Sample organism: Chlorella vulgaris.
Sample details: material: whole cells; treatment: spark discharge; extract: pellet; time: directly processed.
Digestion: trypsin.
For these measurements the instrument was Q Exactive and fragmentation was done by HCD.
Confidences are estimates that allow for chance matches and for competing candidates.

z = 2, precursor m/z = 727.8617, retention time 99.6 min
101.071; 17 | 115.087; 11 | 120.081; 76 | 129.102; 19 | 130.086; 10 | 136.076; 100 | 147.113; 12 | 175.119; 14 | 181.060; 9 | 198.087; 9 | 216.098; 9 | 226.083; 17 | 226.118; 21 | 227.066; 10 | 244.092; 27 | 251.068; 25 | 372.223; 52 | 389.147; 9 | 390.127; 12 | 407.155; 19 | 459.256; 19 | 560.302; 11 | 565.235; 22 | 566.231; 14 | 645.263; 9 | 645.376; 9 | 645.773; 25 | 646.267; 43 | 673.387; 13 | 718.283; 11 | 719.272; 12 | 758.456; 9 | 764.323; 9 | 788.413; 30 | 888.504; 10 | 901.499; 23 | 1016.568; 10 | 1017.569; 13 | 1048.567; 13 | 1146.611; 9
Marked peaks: Imm-Y (136.076); Imm-F (120.081); y3 (372.223); y7 (788.413); b2 (244.092); y8 (901.499); int. PQ (226.118); y1-H2O (129.102); y4 (459.256); b3 (407.155); b2-H2O (226.083); a1 (101.071); y6 (673.387); y9 (1048.567); y1 (147.113); b3-NH3 (390.127); y5 (560.302); b2-NH3 (227.066); y1-NH3 (130.086); b6-H2O (764.323); b3-H2O (389.147); a2 (216.098)
Interpretation: QDYFIDLTSPQK 0.99
Chemical formula: C66H99N15O22; Intensity explained: 67%; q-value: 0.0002; Taxon: Chlorella vulgaris; Order not shown by the fragments: Q1-D2, P10-Q11